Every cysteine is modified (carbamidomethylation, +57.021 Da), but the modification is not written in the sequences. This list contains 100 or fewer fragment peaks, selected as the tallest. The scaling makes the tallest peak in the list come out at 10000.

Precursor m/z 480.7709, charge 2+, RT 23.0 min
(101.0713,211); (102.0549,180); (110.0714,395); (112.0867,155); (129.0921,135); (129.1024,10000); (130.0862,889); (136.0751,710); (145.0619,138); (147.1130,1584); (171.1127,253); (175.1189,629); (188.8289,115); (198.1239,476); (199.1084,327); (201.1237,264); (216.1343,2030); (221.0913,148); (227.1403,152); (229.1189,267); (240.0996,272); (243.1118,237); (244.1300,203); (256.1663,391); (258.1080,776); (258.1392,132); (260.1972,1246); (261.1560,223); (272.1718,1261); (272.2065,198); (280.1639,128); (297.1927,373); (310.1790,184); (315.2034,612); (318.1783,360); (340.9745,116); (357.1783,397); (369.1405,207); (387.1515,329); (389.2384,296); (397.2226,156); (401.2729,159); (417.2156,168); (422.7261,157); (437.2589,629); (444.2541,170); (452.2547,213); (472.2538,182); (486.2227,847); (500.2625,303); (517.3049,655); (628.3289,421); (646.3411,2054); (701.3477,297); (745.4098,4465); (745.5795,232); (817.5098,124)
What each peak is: y1 = 147.1130, y2 = 260.1972, y3 = 389.2384, y5 = 646.3411, y6 = 745.4098, y7 2+ = 437.2589, b2 = 216.1343, b3 = 315.2034, b6 = 701.3477, y1-H2O = 129.1024, y1-NH3 = 130.0862, y5-H2O = 628.3289, b2-H2O = 198.1239, b2-NH3 = 199.1084, b3-H2O = 297.1927, precursor-NH3 2+ = 472.2538, VE-CO internal = 201.1237, VE internal = 229.1189, EQ-H2O internal = 240.0996, EQ internal = 258.1080, VEQ internal = 357.1783, EQE-H2O internal = 369.1405, EQE internal = 387.1515, VEQE internal = 486.2227, Q immonium = 101.0713, E immonium = 102.0549
Candidates:
- SKVEQELK: 0.99
Mods: none | Chemical formula: C41H73N11O15 | Mass error: -1.6 ppm | Intensity explained: 77% | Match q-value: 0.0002 | Protein match: UDP-galactose 4-epimerase (692916, Q2F5U7) | Position in protein: 164-171 | Observed mass: 959.527 Da

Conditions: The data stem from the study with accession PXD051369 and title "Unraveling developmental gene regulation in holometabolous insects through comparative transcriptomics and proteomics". The sample was taken from Bombyx mori. Recorded for this sample: material: whole animal; time: egg, freshly laid (white); stage: egg. Digestion of the proteins employed trypsin. MS/MS on Orbitrap Exploris 480, fragmentation by HCD.